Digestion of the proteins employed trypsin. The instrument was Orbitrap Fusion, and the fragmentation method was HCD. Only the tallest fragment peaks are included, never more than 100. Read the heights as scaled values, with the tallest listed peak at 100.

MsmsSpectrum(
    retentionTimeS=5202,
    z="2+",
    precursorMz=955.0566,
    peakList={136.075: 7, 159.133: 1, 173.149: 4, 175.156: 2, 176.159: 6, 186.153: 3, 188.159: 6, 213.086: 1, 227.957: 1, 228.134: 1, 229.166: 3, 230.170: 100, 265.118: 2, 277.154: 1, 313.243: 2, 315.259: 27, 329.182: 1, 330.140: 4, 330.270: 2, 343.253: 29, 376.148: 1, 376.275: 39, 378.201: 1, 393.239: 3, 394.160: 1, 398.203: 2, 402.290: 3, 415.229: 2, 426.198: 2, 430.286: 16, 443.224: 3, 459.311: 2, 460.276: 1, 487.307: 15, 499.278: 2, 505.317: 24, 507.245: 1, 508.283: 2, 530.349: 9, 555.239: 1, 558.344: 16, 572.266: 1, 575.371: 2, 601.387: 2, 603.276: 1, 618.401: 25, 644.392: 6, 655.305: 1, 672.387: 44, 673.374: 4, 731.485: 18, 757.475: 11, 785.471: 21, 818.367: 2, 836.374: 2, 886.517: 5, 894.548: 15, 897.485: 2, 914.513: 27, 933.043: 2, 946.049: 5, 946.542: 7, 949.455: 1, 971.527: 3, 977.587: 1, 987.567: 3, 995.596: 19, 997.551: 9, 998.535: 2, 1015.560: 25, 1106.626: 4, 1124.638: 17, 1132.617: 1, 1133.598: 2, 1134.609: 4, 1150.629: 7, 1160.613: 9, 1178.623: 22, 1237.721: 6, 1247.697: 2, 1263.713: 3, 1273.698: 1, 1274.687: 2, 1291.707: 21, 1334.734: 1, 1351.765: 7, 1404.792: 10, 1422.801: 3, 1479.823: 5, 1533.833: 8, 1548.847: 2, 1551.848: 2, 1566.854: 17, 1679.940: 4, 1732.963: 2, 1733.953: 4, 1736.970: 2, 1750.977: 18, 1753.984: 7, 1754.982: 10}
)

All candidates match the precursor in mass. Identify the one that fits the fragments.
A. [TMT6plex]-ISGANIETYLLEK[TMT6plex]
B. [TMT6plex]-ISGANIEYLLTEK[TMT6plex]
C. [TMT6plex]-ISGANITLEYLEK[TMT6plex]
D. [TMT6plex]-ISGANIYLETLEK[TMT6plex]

Option A.

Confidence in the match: very high, 99%
Marked peaks:
- immonium Y, 136.075
- int. NI, 228.134
- intact tag, 230.170
- int. TY, 265.118
- int. YL, 277.154
- a1, 315.259
- int. SGAN, 330.140
- b1, 343.253
- int. ETY-H2O, 376.148
- y1, 376.275
- int. TYL, 378.201
- int. ETY, 394.160
- a2, 402.290
- b2, 430.286
- a3, 459.311
- b3, 487.307
- y2, 505.317
- int. IETY, 507.245
- a4, 530.349
- b4, 558.344
- y3, 618.401
- a5, 644.392
- b5, 672.387
- y4, 731.485
- a6, 757.475
- b6, 785.471
- a7, 886.517
- y5, 894.548
- b7-NH3, 897.485
- b7, 914.513
- precursor-H2O++, 946.049
- precursor-NH3++, 946.542
- y6-H2O, 977.587
- a8, 987.567
- y6, 995.596
- b8-H2O, 997.551
- b8-NH3, 998.535
- b8, 1015.560
- y7-H2O, 1106.626
- y7, 1124.638
- a9, 1150.629
- b9-H2O, 1160.613
- b9, 1178.623
- y8, 1237.721
- a10, 1263.713
- b10-H2O, 1273.698
- b10-NH3, 1274.687
- b10, 1291.707
- y9-NH3, 1334.734
- y9, 1351.765
- b11, 1404.792
- y10, 1422.801
- y11, 1479.823
- b12, 1533.833
- y12-H2O, 1548.847
- y12, 1566.854